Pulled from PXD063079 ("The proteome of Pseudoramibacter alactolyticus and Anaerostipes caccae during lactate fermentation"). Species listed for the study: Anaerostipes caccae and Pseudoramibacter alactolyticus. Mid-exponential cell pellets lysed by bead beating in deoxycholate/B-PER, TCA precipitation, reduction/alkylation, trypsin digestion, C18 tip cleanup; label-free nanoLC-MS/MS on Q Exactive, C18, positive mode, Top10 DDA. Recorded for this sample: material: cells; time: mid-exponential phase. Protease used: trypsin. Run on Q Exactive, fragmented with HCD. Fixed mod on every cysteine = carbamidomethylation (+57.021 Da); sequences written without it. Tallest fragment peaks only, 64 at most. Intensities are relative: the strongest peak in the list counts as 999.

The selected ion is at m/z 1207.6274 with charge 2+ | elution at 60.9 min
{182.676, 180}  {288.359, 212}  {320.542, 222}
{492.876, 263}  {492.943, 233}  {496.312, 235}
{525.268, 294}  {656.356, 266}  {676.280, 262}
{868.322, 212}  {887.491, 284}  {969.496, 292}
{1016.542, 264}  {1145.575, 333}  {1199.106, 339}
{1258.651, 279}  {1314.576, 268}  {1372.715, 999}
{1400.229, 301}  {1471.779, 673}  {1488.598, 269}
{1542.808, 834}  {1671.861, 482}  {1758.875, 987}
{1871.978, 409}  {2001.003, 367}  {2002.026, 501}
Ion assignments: 525.27 -> b5-18; 656.36 -> b6; 887.49 -> y9; 1016.54 -> y10; 1145.58 -> y11; 1199.11 -> precursor-17(2+); 1258.65 -> y12; 1372.72 -> y13; 1471.78 -> y14; 1542.81 -> y15; 1671.86 -> y16; 1758.88 -> y17; 1871.98 -> y18; 2001.00 -> y19
Best hit: DAVKEISEAVNLEEAEVIVSGGR (prob. 99%)
Calculated monoisotopic mass: 2413.2336 Da
Protein match: Electron transfer flavoprotein FAD-binding domain protein (etfA, B0MCQ6)
Protein positions: 206-228
Species: Anaerostipes caccae
Measured neutral mass: 2413.240 Da
Order not shown by the fragments: D1-K4, A15-R23